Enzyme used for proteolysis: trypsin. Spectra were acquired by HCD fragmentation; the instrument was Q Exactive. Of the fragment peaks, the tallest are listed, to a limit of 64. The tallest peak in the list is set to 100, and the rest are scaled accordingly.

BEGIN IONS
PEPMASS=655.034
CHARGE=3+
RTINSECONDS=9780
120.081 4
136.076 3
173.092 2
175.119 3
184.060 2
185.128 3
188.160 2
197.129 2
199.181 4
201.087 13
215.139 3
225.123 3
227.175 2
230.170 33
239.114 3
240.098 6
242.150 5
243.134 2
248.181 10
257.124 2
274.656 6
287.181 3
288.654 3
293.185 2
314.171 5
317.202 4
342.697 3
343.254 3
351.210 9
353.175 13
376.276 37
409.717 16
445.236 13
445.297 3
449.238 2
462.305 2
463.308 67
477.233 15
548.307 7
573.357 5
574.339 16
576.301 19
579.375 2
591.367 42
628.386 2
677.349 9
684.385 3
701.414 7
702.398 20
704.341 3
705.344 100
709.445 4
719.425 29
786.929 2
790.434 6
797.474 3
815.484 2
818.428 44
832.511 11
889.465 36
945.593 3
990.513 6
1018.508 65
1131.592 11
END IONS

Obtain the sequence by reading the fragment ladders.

Neutral precursor mass: 1962.080 Da, from m/z 655.034 at charge 3+.

y ladder, starting at 19.018 for water plus a proton, read from the C-terminus:
y1 376.276: +357.258 = K(+229.16)
y2 463.308: +87.032 = S
y3 591.367: +128.059 = Q
y4 719.425: +128.058 = Q
y5 832.511: +113.086 = L/I
y6 945.593: +113.082 = L/I
Step from the last y ion to MH+: 1017.49 = a stretch that the mass alone does not identify

Stepping through the b ions from the N-terminus, beginning from a proton (1.007):
b1 317.202: +316.195 = S with the terminal +229.16
b2 477.233: +160.031 = C(+57.02)
b3 576.301: +99.068 = V
b4 705.344: +129.043 = E
b5 818.428: +113.084 = L/I
b6 889.465: +71.037 = A
b7 1018.508: +129.043 = E
b8 1131.592: +113.084 = L/I

Answer: the peptide is (+229.16)-SC(+57.02)VEIAELLQQSK(+229.16), with calculated mass 1962.086 Da. Note that the steps do not separate L from I.

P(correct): 0.99
Identified fragments: 173.092 = int. AE-CO | 185.128 = int. IA | 199.181 = int. LL-CO | 201.087 = int. AE | 215.139 = int. EI-CO | 225.123 = int. EI-H2O | 227.175 = int. LL | 230.170 = intact tag | 242.150 = int. LQ | 243.134 = int. EI | 257.124 = int. QQ | 287.181 = y3-H2O^2+ | 314.171 = int. EIA | 317.202 = b1 | 351.210 = y4-H2O^2+ | 376.276 = y1 | 445.297 = y2-H2O | 449.238 = a2 | 463.308 = y2 | 477.233 = b2 | 548.307 = a3 | 573.357 = y3-H2O | 574.339 = y3-NH3 | 576.301 = b3 | 591.367 = y3 | 677.349 = a4 | 701.414 = y4-H2O | 702.398 = y4-NH3 | 705.344 = b4 | 719.425 = y4 | 790.434 = a5 | 815.484 = y5-NH3 | 818.428 = b5 | 832.511 = y5 | 889.465 = b6 | 945.593 = y6 | 990.513 = a7 | 1018.508 = b7 | 1131.592 = b8